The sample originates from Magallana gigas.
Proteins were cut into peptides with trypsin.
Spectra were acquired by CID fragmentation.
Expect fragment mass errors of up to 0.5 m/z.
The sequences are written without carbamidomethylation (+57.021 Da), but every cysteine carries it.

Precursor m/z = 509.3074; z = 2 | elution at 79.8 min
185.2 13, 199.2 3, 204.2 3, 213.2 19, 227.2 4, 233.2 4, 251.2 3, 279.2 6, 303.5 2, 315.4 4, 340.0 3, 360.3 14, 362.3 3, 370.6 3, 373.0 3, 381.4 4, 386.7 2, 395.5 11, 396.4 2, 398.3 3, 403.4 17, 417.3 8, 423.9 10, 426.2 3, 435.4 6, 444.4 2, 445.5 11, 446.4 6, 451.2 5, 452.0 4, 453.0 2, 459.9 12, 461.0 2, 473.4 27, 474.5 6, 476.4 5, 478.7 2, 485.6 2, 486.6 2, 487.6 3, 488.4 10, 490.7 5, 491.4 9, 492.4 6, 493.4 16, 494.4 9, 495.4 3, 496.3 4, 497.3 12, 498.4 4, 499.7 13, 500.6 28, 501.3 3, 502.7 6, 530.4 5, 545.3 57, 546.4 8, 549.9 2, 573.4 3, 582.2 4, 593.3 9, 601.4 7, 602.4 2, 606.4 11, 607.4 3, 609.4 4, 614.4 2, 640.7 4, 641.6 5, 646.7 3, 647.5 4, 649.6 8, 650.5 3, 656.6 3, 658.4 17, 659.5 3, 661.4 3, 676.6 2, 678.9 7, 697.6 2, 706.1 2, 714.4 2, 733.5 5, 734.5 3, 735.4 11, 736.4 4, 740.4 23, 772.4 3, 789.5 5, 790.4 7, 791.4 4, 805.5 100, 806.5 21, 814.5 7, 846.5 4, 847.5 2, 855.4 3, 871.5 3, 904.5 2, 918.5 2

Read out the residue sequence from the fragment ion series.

Since the precursor at m/z 509.3074 has charge 2+, its neutral mass is 1016.600 Da.

Starting from water plus a proton (19.018), the y series reads from the C-terminus:
y2 204.2: +185.2 = perhaps A + N, or G + K/Q (order unknown)
y 417.3: +213.1 = perhaps G + R, or N + V (order unknown)
y 488.4: +71.1 = A
y 545.3: +56.9 = G
y 658.4: +113.1 = L/I
y 805.5: +147.1 = F
y 904.5: +99.0 = V
Remainder from the last y ion to MH+: 113.1 = L/I

b ladder as read from the N-terminus, with a proton (1.007) as the base:
b2 213.2: +212.2 = perhaps D + P, or L/I + V (order unknown)
b4 473.4: +260.2 = perhaps E + M, or F + L/I, or L/I + M(+15.99), or P + Y (order unknown)
b5 530.4: +57.0 = G
b6 601.4: +71.0 = A
b 814.5: +213.1 = perhaps G + R, or N + V (order unknown)
b 871.5: +57.0 = G
Between the last b ion and the whole peptide (MH+ - H2O): 128.1 = K/Q

That gives LVFLGA[213.1]G(K/Q); these steps do not settle the rest. L is written for L/I.

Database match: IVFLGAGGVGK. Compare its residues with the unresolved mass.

213.1: GGV, 213.111 by calculation
The peptide's calculated mass is 1016.602 Da.

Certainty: 99%
Matched peaks:
185.2: a2
204.2: y2
213.2: b2
360.3: y4 or b3
403.4: y9^2
417.3: y5
473.4: b4
474.5: b4 iso1
488.4: y6
500.6: parent-H2O^2
530.4: b5
545.3: y7
546.4: y7 iso1
601.4: b6
602.4: b6 iso1
658.4: y8
659.5: y8 iso1
805.5: y9
806.5: y9 iso1
814.5: b9
871.5: b10
904.5: y10